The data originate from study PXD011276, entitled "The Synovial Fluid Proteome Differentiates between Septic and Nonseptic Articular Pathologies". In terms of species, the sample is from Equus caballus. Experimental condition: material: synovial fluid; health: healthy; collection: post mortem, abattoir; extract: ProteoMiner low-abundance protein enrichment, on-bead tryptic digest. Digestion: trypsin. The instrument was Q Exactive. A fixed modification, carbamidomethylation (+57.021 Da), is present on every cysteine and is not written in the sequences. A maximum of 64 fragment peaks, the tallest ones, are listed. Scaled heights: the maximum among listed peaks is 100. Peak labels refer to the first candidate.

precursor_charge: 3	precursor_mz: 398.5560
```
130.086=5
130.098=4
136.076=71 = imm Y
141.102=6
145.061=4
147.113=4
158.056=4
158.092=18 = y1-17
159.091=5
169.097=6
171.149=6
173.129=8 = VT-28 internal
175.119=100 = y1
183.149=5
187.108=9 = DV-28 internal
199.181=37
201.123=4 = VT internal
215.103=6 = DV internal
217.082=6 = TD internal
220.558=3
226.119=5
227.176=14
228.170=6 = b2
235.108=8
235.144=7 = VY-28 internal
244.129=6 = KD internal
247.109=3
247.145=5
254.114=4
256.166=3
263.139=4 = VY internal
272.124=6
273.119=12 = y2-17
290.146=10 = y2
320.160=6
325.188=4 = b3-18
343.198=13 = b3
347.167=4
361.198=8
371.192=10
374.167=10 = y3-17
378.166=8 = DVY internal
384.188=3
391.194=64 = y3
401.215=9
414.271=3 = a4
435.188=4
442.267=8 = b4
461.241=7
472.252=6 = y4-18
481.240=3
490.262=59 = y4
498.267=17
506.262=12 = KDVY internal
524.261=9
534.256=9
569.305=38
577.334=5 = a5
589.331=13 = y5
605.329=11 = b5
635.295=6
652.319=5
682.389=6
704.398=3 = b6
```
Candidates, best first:
#1 VKDVYVVTDR	0.99
Molecular formula: C53H88N14O17
Calculated monoisotopic mass: 1192.6452 Da
Explained intensity: 63%
Cleavages seen: 8 of 9
Source protein: Transmembrane glycoprotein NMB (GPNMB, A0A3Q2KSV4)
Protein positions: 226-235
Taxon: Equus caballus
Stretches of unproven order: V1-K2
Probable co-eluting peptide: IIAPPER (2+), giving 227.176 (b2), 401.215 (y3), 498.267 (y4), 569.305 (y5), 682.389 (y6)